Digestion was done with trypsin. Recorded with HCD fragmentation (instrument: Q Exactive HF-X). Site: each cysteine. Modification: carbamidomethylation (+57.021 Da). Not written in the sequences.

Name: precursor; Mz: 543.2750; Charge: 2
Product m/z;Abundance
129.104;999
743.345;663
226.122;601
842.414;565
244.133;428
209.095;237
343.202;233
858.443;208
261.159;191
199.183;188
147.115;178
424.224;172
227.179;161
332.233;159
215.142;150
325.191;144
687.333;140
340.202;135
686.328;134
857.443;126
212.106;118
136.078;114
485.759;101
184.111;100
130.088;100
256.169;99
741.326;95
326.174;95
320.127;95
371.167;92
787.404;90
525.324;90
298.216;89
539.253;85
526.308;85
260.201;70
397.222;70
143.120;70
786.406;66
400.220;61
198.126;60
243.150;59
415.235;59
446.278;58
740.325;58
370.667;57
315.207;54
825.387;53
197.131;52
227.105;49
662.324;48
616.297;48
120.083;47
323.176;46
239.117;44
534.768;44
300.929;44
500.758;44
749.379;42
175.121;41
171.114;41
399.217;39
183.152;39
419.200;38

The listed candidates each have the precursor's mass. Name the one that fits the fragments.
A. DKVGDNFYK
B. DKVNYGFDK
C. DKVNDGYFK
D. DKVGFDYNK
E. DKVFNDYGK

D (DKVGFDYNK). Matched b and y fragment ions: 8 for A, 6 for B, 6 for C, 13 for D and 6 for E.

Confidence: secure, 99%
Annotated peaks:
mz,ion
129.10,y1-H2O
743.35,y6
226.12,b2-H2O
842.41,y7
244.13,b2
343.20,b3
261.16,y2
147.12,y1
424.22,y3
325.19,b3-H2O
686.33,y5
136.08,Y immonium
485.76,y8++
130.09,y1-NH3
326.17,b3-NH3
320.13,internal GFD
539.25,y4
400.22,b4
243.15,y2-H2O
315.21,a3
825.39,b7
227.11,b2-NH3
662.32,b6
120.08,F immonium
419.20,internal VGFD